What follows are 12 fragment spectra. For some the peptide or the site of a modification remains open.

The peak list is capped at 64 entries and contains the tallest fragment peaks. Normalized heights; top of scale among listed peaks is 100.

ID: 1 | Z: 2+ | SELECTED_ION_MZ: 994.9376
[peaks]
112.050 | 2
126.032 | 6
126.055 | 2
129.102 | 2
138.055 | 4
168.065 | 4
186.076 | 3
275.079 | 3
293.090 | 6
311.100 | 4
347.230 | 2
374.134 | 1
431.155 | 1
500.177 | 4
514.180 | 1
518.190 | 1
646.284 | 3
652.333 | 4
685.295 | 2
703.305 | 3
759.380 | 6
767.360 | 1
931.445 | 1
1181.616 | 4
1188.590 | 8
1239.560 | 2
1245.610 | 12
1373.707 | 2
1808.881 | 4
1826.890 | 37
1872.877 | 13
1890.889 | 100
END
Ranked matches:
#1 (+42.01)-S(+79.97)FDGSKGPPNIDGM(+15.99)TSLK: 90%
Calculated mass: 1987.8598 Da | Mass error: +0.4 ppm | Intensity explained: 21% | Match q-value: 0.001 | Source protein: RRM domain-containing protein (A0A913XA58) | Residues: 2-19 | Order not fixed by the main ion series: S1-D3, G4-S5, P8-I11, G13-T15, S16-K18
Annotation: 129.102 = y1-H2O; 347.230 = y3; 374.134 = b3-H3PO4; 431.155 = b4-H3PO4; 518.190 = b5-H3PO4; 646.284 = b6-H3PO4; 652.333 = y6; 703.305 = b7-H3PO4; 759.380 = y15++; 767.360 = y7; 1181.616 = y12-CH4SO; 1188.590 = y11; 1239.560 = b12-H3PO4; 1245.610 = y12; 1373.707 = y13

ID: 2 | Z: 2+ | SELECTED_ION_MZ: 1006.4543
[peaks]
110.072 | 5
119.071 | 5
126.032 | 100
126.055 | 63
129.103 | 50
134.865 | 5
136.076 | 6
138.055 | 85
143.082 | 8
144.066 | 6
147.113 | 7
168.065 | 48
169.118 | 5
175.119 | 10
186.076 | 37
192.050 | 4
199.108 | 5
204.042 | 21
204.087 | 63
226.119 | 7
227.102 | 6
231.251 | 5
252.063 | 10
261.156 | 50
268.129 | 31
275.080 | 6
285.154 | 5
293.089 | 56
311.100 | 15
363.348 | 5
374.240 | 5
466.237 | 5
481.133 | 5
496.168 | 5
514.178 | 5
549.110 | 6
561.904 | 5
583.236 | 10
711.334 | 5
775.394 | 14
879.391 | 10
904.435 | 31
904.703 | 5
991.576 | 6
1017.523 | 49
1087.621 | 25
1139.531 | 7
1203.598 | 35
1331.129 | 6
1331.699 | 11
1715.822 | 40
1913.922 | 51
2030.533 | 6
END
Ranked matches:
#1 TPS(+79.97)DAEKWLESAENINK: 85%
#2 T(+79.97)PSDAEKWLESAENINK: 15%
The doubt is over which residue is modified.
Calculated mass: 2010.8936 Da | Mass error: +0.2 ppm | Intensity explained: 33% | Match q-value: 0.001 | Source protein: PID domain-containing protein (A0A913Y9R2) | Residues: 423-439 | Order not fixed by the main ion series: T1-P2, S3-D4, A5-E6, S11-N14
Annotation for the leading candidate: 129.103 = y1-H2O; 147.113 = y1; 199.108 = b2; 261.156 = y2; 268.129 = b3-H3PO4; 374.240 = y3; 481.133 = b4; 583.236 = b6-H3PO4; 711.334 = b7-H3PO4; 775.394 = y7; 904.435 = y8; 1017.523 = y9; 1139.531 = b10-H3PO4; 1203.598 = y10; 1331.699 = y11; 1715.822 = y15-H3PO4

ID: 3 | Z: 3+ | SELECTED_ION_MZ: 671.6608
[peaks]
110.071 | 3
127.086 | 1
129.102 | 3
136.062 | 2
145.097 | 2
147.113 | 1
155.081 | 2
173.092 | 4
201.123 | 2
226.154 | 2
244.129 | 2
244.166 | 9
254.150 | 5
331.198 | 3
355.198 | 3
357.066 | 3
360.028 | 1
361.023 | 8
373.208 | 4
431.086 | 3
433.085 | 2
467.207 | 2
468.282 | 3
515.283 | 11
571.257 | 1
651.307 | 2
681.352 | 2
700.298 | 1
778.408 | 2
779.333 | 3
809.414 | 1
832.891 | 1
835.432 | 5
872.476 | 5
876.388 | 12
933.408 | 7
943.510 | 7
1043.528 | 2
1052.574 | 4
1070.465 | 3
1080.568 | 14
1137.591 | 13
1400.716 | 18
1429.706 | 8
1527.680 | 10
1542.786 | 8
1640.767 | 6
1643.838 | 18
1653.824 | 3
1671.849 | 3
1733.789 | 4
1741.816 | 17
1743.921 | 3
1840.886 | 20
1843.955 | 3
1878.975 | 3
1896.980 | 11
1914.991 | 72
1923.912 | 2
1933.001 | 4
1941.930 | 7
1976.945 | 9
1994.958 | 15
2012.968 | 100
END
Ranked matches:
#1 ATVTIKEEAHGPPS(+79.97)PSSPK: 98%
Calculated mass: 2011.9616 Da | Mass error: -0.5 ppm | Intensity explained: 71% | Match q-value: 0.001 | Order not fixed by the main ion series: P13-S14, P15-S16
Annotation: 110.071 = immonium H; 129.102 = y1-H2O; 145.097 = a2; 147.113 = y1; 155.081 = b2-H2O; 173.092 = b2; 201.123 = int TV; 226.154 = y2-H2O; 244.166 = y2; 254.150 = b3-H2O; 331.198 = y3; 355.198 = b4-H2O; 373.208 = b4; 467.207 = y9++; 468.282 = b5-H2O; 515.283 = y5; 571.257 = y11++; 651.307 = y13-H3PO4++; 681.352 = y7-H3PO4; 700.298 = y13++; 778.408 = y8-H3PO4; 779.333 = y7; 832.891 = b16-H2O++; 835.432 = y9-H3PO4; 872.476 = b8; 876.388 = y8; 933.408 = y9; 943.510 = b9; 1043.528 = y11-H3PO4; 1052.574 = a10; 1070.465 = y10; 1080.568 = b10; 1137.591 = b11; 1400.716 = b14-H3PO4; 1429.706 = y14-H3PO4; 1527.680 = y14; 1542.786 = y15-H3PO4; 1640.767 = y15; 1643.838 = y16-H3PO4; 1741.816 = y16; 1840.886 = y17; 1843.955 = y18-H3PO4; 1923.912 = y18-H2O; 1941.930 = y18; 2012.968 = precursor

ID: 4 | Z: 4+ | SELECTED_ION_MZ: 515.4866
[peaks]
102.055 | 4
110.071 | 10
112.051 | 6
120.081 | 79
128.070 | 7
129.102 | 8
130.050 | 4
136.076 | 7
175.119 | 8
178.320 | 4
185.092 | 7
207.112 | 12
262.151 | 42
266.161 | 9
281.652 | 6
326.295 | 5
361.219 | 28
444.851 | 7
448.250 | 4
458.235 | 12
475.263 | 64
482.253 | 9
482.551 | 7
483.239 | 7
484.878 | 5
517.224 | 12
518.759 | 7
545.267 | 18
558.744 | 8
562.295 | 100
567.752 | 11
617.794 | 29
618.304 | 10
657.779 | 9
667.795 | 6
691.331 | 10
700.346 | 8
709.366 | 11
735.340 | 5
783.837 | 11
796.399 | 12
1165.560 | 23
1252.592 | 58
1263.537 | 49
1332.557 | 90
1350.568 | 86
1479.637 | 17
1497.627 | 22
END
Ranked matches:
#1 HKS(+79.97)TDRLDTESFSNVSR: 75%
#2 HKST(+79.97)DRLDTESFSNVSR: 20%
The doubt is over which residue is modified.
Source protein: Tight junction protein ZO-1-like (A0A913X555) | Residues: 874-890
Annotation for the leading candidate: 102.055 = immonium E; 110.071 = immonium H; 120.081 = immonium F; 175.119 = y1; 262.151 = y2; 266.161 = b2; 281.652 = y5++; 361.219 = y3; 458.235 = y4-NH3; 475.263 = y4; 517.224 = b8++; 518.759 = b9-H3PO4++; 545.267 = y5-NH3; 558.744 = b9-H2O++; 562.295 = y5; 567.752 = b9++; 709.366 = y6; 783.837 = b13-H2O++; 796.399 = y7; 1165.560 = b10-H3PO4; 1252.592 = b11-H3PO4; 1263.537 = b10; 1332.557 = b11-H2O; 1350.568 = b11; 1479.637 = b12-H2O; 1497.627 = b12

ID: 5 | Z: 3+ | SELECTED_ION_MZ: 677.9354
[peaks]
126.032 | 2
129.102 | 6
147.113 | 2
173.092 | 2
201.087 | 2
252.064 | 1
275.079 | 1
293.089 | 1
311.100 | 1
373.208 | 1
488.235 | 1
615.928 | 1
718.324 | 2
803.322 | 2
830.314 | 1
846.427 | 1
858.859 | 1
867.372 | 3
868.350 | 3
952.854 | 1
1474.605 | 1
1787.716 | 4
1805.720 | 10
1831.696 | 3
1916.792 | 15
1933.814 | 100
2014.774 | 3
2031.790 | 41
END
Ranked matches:
#1 KAES(+79.97)DDSDEEKEESPEK: 50%
#2 KAESDDS(+79.97)DEEKEESPEK: 40%
The doubt is over which residue is modified.
Source protein: Nop domain-containing protein (A0A913YJG0) | Residues: 432-448
Annotation for the leading candidate: 129.102 = y1-H2O; 147.113 = y1; 373.208 = y3; 488.235 = y8++; 718.324 = y6; 803.322 = y14-H3PO4++; 846.427 = y7; 1787.716 = b16-H3PO4; 1805.720 = y16-H3PO4; 2031.790 = precursor

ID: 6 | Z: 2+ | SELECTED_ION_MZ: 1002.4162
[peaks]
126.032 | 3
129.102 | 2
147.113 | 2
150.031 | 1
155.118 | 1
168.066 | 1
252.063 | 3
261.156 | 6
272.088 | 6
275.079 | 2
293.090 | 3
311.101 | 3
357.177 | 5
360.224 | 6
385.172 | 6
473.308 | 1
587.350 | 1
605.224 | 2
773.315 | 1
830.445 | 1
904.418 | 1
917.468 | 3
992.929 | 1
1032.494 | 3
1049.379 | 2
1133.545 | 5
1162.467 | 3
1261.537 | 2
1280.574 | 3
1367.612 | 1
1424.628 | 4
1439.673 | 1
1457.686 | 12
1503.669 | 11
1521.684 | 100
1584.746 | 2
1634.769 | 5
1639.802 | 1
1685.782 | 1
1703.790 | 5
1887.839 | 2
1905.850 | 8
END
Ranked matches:
#1 SDS(+79.97)LPGSM(+15.99)TDSNENIVNK: 70%
#2 S(+79.97)DSLPGSM(+15.99)TDSNENIVNK: 25%
The doubt is over which residue is modified.
Source protein: SH3 domain-containing protein (A0A913XVW7) | Residues: 111-128
Annotation for the leading candidate: 129.102 = y1-H2O; 147.113 = y1; 261.156 = y2; 272.088 = b3-H3PO4; 357.177 = int ENI; 360.224 = y3; 385.172 = b4-H3PO4; 473.308 = y4; 587.350 = y5; 605.224 = int PGSM(+15.99)TD; 773.315 = b8-H3PO4; 917.468 = y8; 1032.494 = y9; 1133.545 = y10; 1280.574 = y11; 1367.612 = y12; 1424.628 = y13; 1457.686 = y14-CH4SO; 1503.669 = y14-H2O; 1521.684 = y14; 1634.769 = y15; 1703.790 = y16-H3PO4

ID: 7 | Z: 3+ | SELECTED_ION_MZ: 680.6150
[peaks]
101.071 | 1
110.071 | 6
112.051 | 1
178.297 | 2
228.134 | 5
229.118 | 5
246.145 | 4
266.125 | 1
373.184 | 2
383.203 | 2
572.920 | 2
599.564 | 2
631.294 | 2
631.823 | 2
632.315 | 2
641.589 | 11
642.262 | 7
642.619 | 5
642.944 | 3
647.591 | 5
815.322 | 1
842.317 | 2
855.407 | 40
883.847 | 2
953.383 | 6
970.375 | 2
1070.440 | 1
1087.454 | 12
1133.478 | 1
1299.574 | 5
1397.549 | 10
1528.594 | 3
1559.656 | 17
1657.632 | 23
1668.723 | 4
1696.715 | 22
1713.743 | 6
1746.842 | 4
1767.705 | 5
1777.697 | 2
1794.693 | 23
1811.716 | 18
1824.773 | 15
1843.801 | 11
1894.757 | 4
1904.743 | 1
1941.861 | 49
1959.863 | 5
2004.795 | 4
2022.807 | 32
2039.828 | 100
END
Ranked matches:
#1 TRDAGRES(+79.97)PTMDMEHQV: 85%
Calculated mass: 2038.8238 Da | Mass error: -0.3 ppm | Intensity explained: 61% | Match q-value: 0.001 | Source protein: ADAM10 endopeptidase (A0A913XV00) | Residues: 696-712 | Order not fixed by the main ion series: T1-D3, A4-S8, P9-D12, Q16-V17
Annotation: 101.071 = immonium Q; 110.071 = immonium H; 228.134 = y2-H2O; 229.118 = y2-NH3; 246.145 = y2; 266.125 = int HQ; 373.184 = b3; 383.203 = y3; 855.407 = b8-H3PO4; 953.383 = b8; 1087.454 = y9; 1133.478 = b10-H2O; 1299.574 = b12-H3PO4; 1397.549 = b12; 1528.594 = b13; 1559.656 = b14-H3PO4; 1657.632 = b14; 1696.715 = b15-H3PO4; 1794.693 = b15; 1824.773 = b16-H3PO4; 1904.743 = b16-H2O; 2039.828 = precursor

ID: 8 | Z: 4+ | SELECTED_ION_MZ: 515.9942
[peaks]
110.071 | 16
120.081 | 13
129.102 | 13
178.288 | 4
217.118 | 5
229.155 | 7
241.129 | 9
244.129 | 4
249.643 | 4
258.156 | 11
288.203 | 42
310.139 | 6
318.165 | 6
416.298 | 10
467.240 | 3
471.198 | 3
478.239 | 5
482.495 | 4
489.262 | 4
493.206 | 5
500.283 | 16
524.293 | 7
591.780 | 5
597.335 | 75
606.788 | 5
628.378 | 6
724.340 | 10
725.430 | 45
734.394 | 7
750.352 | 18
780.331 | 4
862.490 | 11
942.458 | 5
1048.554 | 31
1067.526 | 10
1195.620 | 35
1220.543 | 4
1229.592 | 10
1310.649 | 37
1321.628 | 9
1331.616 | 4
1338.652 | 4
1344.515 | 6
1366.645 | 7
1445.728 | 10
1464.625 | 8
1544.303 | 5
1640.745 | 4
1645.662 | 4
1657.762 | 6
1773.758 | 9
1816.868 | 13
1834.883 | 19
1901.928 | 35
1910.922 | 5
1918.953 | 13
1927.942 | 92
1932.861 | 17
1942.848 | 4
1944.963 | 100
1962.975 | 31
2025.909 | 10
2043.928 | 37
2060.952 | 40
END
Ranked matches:
#1 KTRPTS(+79.97)QDFADHPPDLR: 40%
#2 KT(+79.97)RPTSQDFADHPPDLR: 30%
#3 KTRPT(+79.97)SQDFADHPPDLR: 25%
The doubt is over which residue is modified.
Source protein: Tight junction protein ZO-1-like (A0A913X555) | Residues: 1255-1271
Annotation for the leading candidate: 110.071 = immonium H; 120.081 = immonium F; 288.203 = y2; 310.139 = int PPD; 471.198 = int FADH; 493.206 = y12+++; 500.283 = y4; 591.780 = y10++; 597.335 = y5; 734.394 = y6; 1067.526 = y9; 1229.592 = b11-H3PO4; 1366.645 = b12-H3PO4; 1464.625 = b12; 1773.758 = b15; 1834.883 = y16-H3PO4; 1932.861 = y16; 2060.952 = precursor

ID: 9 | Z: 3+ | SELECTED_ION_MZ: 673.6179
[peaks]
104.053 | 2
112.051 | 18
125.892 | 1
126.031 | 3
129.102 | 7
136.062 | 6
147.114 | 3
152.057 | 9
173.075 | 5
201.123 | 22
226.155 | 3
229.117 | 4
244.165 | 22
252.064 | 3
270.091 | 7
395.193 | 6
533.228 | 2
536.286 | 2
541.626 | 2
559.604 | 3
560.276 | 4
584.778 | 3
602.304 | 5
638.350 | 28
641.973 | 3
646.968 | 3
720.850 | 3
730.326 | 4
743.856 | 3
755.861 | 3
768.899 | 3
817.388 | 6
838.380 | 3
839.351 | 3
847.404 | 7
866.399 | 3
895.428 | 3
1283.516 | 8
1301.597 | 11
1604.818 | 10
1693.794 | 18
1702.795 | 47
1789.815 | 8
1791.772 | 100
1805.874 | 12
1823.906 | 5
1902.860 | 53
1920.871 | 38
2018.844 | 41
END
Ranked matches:
#1 MS(+79.97)SFGKPNDRT(+79.97)PPAEPK: 50%
#2 MSS(+79.97)FGKPNDRT(+79.97)PPAEPK: 40%
The doubt is over which residue is modified.
Annotation for the leading candidate: 104.053 = immonium M; 129.102 = y1-H2O; 147.114 = y1; 226.155 = y2-H2O; 244.165 = y2; 395.193 = int PPAE; 602.304 = y11-H3PO4++; 638.350 = y6; 743.856 = y13++; 817.388 = y14++; 839.351 = b15-H3PO4++; 1283.516 = b11-H3PO4; 1301.597 = y11; 1702.795 = y15-H2O; 1789.815 = y16-H3PO4; 2018.844 = precursor

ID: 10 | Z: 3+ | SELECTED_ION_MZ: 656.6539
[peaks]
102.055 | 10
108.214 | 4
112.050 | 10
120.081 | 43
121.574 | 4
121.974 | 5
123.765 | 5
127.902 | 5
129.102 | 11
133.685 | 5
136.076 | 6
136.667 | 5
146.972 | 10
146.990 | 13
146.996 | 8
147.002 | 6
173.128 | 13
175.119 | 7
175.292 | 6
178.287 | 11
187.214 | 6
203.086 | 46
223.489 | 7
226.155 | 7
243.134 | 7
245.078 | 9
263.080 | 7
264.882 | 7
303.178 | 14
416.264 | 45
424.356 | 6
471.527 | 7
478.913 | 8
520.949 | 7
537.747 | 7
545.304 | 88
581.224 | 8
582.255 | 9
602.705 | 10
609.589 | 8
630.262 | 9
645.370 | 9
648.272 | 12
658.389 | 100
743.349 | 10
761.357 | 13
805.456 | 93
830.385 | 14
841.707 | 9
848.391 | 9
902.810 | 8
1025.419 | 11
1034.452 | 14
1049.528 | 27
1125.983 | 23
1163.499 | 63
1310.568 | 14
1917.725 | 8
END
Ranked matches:
#1 KPS(+79.97)GPTISADEFLELQR: 95%
Calculated mass: 1966.9401 Da | Mass error: -0.1 ppm | Intensity explained: 65% | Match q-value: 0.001 | Source protein: Dynactin subunit 1 (A0A913XQ75) | Residues: 183-199 | Order not fixed by the main ion series: K1-P2, S3-T6
Annotation: 102.055 = immonium E; 120.081 = immonium F; 175.119 = y1; 226.155 = b2; 243.134 = int LE; 245.078 = int DE; 303.178 = y2; 416.264 = y3; 545.304 = y4; 582.255 = b11++; 630.262 = b6-H2O; 648.272 = b6; 658.389 = y5; 743.349 = b7-H2O; 761.357 = b7; 805.456 = y6; 830.385 = b8-H2O; 848.391 = b8; 1034.452 = b10; 1049.528 = y8; 1163.499 = b11; 1310.568 = b12

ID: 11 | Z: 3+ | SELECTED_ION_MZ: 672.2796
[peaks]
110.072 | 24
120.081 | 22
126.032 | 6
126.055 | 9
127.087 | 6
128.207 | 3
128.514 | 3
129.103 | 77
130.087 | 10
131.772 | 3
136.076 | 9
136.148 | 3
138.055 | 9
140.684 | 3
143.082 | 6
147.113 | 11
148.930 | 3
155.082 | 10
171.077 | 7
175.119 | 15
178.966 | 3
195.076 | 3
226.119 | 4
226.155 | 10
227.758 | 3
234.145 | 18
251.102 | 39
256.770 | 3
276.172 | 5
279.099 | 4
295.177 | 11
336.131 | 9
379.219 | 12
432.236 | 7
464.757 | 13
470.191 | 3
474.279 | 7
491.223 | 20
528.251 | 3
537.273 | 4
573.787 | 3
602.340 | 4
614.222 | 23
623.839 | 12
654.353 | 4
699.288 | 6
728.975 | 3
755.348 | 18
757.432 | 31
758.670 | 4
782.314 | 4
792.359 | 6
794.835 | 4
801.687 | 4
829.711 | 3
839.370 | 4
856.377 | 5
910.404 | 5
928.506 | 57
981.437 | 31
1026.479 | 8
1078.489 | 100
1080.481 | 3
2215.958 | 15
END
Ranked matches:
#1 DYEHS(+79.97)PKPPEGGEMFSK: 90%
Calculated mass: 2013.8180 Da | Mass error: -0.5 ppm | Intensity explained: 54% | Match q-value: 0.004 | Source protein: Protein kinase domain-containing protein (A0A913WWU9) | Residues: 823-839 | Order not fixed by the main ion series: D1-Y2, E3-K7, P9-E10, G11-F15
Annotation: 110.072 = immonium H; 120.081 = immonium F; 129.103 = y1-H2O; 130.087 = y1-NH3; 136.076 = immonium Y; 147.113 = y1; 226.155 = int PK; 234.145 = y2; 251.102 = a2; 279.099 = b2; 470.191 = int PEGGE; 491.223 = y9++; 614.222 = b5-H3PO4; 755.348 = y7; 839.370 = b7-H3PO4; 981.437 = y9; 1078.489 = y10

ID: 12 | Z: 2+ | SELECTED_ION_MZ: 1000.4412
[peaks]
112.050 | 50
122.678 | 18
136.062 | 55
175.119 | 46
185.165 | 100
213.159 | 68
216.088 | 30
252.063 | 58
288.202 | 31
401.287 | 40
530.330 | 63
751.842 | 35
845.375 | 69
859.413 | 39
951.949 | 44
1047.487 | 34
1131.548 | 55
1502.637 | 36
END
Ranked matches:
#1 IVST(+79.97)GDTDDEDELELLR: 35%
#2 IVS(+79.97)TGDTDDEDELELLR: 30%
#3 IVSTGDT(+79.97)DDEDELELLR: 25%
The doubt is over which residue is modified.
Source protein: Uncharacterized protein (A0A913WST1) | Residues: 16-32
Annotation for the leading candidate: 175.119 = y1; 185.165 = a2; 213.159 = b2; 288.202 = y2; 401.287 = y3; 530.330 = y4; 845.375 = y15-H3PO4++; 1131.548 = y9; 1502.637 = y13-NH3

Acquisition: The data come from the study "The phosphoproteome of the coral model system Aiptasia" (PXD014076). The origin of the sample is Exaiptasia diaphana. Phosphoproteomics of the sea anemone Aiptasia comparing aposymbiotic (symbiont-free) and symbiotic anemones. Digestion of the proteins employed trypsin. Fragment peaks have been charge-reduced to 1+ wherever their charge could be determined.